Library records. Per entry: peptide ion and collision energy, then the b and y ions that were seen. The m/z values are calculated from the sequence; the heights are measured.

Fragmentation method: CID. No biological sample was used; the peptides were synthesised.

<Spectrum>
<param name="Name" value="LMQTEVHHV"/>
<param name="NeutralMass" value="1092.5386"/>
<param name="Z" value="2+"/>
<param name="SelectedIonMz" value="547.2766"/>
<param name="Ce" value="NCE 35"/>
<mz>245.132 246.140 255.145 361.185 373.190 392.204 425.214 474.238 488.737 490.735 491.272 603.281 620.315 702.349 721.363 839.408 849.421 976.467 980.462</mz>
<I>31.5 3.7 20.4 3.7 27.8 40.7 87.1 16.7 48.1 61.1 70.4 14.8 27.8 9.3 100.0 16.7 92.6 3.7 5.6</I>
<label>"b2" "y4^2+" "y2" "y6^2+" "b3" "y3" "y7^2+" "b4" "b8^2+" "y8^2+" "y4" "b5" "y5" "b6" "y6" "b7" "y7" "b8" "y8"</label>
</Spectrum>

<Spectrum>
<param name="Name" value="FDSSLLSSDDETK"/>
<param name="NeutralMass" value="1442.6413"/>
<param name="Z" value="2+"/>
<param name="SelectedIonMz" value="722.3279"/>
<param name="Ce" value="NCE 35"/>
<mz>248.160 263.103 350.135 377.203 437.167 492.230 504.248 550.251 591.280 607.257 663.335 694.289 750.367 781.321 837.399 894.405 952.426 1007.489 1067.453 1094.521 1181.553 1196.495 1296.580 1297.543</mz>
<I>2.0 5.0 4.0 2.0 2.0 4.0 3.0 16.0 5.0 9.0 27.0 33.0 5.0 100.0 2.0 72.0 3.0 14.0 3.0 7.0 13.0 3.0 1.0 3.0</I>
<label>"y2" "b2" "b3" "y3" "b4" "y4" "y9^2+" "b5" "y11^2+" "y5" "b6" "y6" "b7" "y7" "b8" "y8" "b9" "y9" "b10" "y10" "y11" "b11" "y12" "b12"</label>
</Spectrum>

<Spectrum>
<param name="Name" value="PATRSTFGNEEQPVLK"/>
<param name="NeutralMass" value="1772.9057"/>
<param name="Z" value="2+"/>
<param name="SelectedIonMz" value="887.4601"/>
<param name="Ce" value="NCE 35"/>
<mz>260.197 359.265 426.246 456.318 466.733 513.278 531.254 584.377 595.775 614.326 631.325 659.805 674.841 708.331 713.419 752.891 757.865 761.394 803.415 814.407 818.416 838.934 842.462 932.458 1013.526 1061.501 1160.595 1190.544 1318.602 1348.674 1415.655 1514.723 1627.807</mz>
<I>3.2 2.1 4.3 41.5 2.1 4.3 5.3 7.4 11.7 6.4 2.1 31.9 3.2 19.2 16.0 28.7 16.0 16.0 6.4 14.9 8.5 4.3 11.7 9.6 11.7 18.1 5.3 51.1 100.0 5.3 2.1 16.0 8.5</I>
<label>"y2" "y3" "b4" "y4" "b9^2+" "b5" "b10^2+" "y5" "b11^2+" "b6" "y11^2+" "b12^2+" "y12^2+" "b13^2+" "y6" "y13^2+" "b14^2+" "b7" "y14^2+" "b15^2+" "b8" "y15^2+" "y7" "b9" "y9" "b10" "y10" "b11" "b12" "y12" "b13" "b14" "b15"</label>
</Spectrum>

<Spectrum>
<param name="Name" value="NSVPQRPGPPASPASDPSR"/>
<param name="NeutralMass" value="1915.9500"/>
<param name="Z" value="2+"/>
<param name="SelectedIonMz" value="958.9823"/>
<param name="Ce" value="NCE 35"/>
<mz>359.204 474.231 682.363 696.355 729.353 779.416 808.911 816.385 828.410 836.437 858.445 887.422 933.490 1081.527 1101.580 1188.612 1235.601 1391.703 1443.734 1558.761</mz>
<I>75.0 1.0 6.0 3.0 3.0 2.0 5.0 2.0 1.0 2.0 4.0 1.0 1.0 3.0 1.0 2.0 13.0 2.0 1.0 100.0</I>
<label>"y3" "y4" "b6" "y14^2+" "y7" "b7" "y16^2+" "y8" "b17^2+" "b8" "y17^2+" "y9" "b9" "y11" "b11" "b12" "y13" "y14" "b15" "b16"</label>
</Spectrum>

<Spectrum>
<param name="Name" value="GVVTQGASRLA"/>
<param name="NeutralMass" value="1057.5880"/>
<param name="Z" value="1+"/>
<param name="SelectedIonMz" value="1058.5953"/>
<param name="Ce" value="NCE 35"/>
<mz>357.213 359.240 446.272 485.272 517.309 542.293 574.331 613.330 700.362 702.389 803.437 856.464 969.548</mz>
<I>2.0 2.0 2.0 5.0 3.0 2.0 9.0 6.0 3.0 4.0 2.0 100.0 45.0</I>
<label>"b4" "y3" "y4" "b5" "y5" "b6" "y6" "b7" "b8" "y7" "y8" "b9" "b10"</label>
</Spectrum>

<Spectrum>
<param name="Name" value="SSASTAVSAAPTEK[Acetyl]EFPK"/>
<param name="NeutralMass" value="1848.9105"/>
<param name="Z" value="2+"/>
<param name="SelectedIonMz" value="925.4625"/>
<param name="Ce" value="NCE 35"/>
<mz>391.234 505.225 520.277 604.294 673.354 690.382 691.326 708.872 730.349 762.363 802.912 819.425 833.400 838.430 852.410 1017.525 1088.562 1159.599 1160.543 1246.631 1330.649 1345.700 1416.737 1459.691 1606.760</mz>
<I>2.0 2.0 2.0 8.0 3.0 4.0 6.0 4.0 1.0 8.0 2.0 2.0 31.0 2.0 2.0 100.0 65.0 22.0 8.0 50.0 1.0 15.0 5.0 4.0 6.0</I>
<label>"y3" "b6" "y4" "b7" "y12^2+" "y5" "b8" "y13^2+" "b15^2+" "b9" "y15^2+" "y6" "b10" "y16^2+" "b17^2+" "y8" "y9" "y10" "b13" "y11" "b14" "y12" "y13" "b15" "b16"</label>
</Spectrum>

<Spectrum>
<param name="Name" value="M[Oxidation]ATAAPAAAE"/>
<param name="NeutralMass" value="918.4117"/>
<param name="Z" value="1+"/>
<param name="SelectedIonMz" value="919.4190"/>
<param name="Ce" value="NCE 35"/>
<mz>458.225 462.202 529.262 559.254 600.299 630.292 701.346 772.384</mz>
<I>100.0 6.0 18.0 2.0 7.0 11.0 46.0 60.0</I>
<label>"y5" "b5" "y6" "b6" "y7" "b7" "y8" "y9"</label>
</Spectrum>

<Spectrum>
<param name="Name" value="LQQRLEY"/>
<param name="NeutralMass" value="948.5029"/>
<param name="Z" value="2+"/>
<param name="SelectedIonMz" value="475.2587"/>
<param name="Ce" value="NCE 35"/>
<mz>182.081 242.150 311.124 320.200 370.208 384.722 418.717 424.208 526.310 580.309 639.394 708.367 768.436 836.426</mz>
<I>27.0 36.0 5.0 3.0 14.0 74.0 28.0 4.0 7.0 11.0 23.0 100.0 64.0 4.0</I>
<label>"y1" "b2" "y2" "b5^2+" "b3" "b6^2+" "y6^2+" "y3" "b4" "y4" "b5" "y5" "b6" "y6"</label>
</Spectrum>

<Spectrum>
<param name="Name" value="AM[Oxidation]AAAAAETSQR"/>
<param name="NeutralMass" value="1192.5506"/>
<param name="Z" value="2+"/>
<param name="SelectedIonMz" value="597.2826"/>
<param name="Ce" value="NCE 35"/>
<mz>175.119 219.080 290.117 303.178 361.154 390.210 432.191 488.246 491.257 503.228 561.764 574.265 620.300 691.337 703.308 762.374 804.356 833.411 891.388 904.448 1019.446</mz>
<I>4.0 2.0 10.0 16.0 14.0 46.0 61.0 4.0 48.0 61.0 7.0 52.0 59.0 100.0 39.0 97.0 36.0 28.0 10.0 25.0 12.0</I>
<label>"y1" "b2" "b3" "y2" "b4" "y3" "b5" "y10^2+" "y4" "b6" "y11^2+" "b7" "y5" "y6" "b8" "y7" "b9" "y8" "b10" "y9" "b11"</label>
</Spectrum>

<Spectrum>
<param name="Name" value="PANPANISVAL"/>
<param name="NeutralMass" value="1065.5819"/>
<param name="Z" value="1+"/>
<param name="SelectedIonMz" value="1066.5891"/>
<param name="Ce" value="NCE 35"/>
<mz>380.193 451.230 565.273 616.366 678.357 765.389 784.456 864.457 898.499 935.495</mz>
<I>2.0 11.0 21.0 2.0 100.0 14.0 28.0 46.0 7.0 64.0</I>
<label>"b4" "b5" "b6" "y6" "b7" "b8" "y8" "b9" "y9" "b10"</label>
</Spectrum>